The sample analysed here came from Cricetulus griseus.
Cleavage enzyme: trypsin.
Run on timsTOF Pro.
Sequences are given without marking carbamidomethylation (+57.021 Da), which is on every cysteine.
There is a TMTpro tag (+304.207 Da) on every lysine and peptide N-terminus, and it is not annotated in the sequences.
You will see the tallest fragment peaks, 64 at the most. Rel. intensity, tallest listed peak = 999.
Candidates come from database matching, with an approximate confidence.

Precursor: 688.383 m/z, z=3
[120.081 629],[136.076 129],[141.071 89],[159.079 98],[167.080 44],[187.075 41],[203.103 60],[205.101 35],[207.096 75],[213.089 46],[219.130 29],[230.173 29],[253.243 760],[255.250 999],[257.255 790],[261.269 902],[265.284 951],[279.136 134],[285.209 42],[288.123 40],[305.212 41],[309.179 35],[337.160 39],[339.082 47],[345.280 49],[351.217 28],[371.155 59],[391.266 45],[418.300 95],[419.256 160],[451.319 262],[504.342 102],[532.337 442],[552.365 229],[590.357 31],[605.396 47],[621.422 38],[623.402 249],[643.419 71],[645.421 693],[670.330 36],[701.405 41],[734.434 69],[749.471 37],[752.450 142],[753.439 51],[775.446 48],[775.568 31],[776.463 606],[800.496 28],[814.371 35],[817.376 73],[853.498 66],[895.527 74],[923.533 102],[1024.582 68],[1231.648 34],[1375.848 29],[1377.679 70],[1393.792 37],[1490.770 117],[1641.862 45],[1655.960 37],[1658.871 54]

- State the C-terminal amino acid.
  Lysine (K)

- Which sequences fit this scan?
  NILMFTGETEATK (prob. 99%)

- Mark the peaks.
  - 451.319: y1
- 552.365: y2
- 623.402: y3
- 752.450: y4
- 853.498: y5
- 419.256: b1
- 532.337: b2
- 645.421: b3
- 776.463: b4
- 923.533: b5
- 1024.582: b6
- 605.396: y3-H2O
- 734.434: y4-H2O
- 391.266: a1
- 504.342: a2
- 120.081: imm. F
- 305.212: tag ion

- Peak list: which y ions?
  y1, y2, y3, y4 and y5.

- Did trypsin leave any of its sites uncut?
  No site was missed.

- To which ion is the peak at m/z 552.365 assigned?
  Ion y2 is the peak at m/z 552.365: the last 2 residues (TK), charge 1+.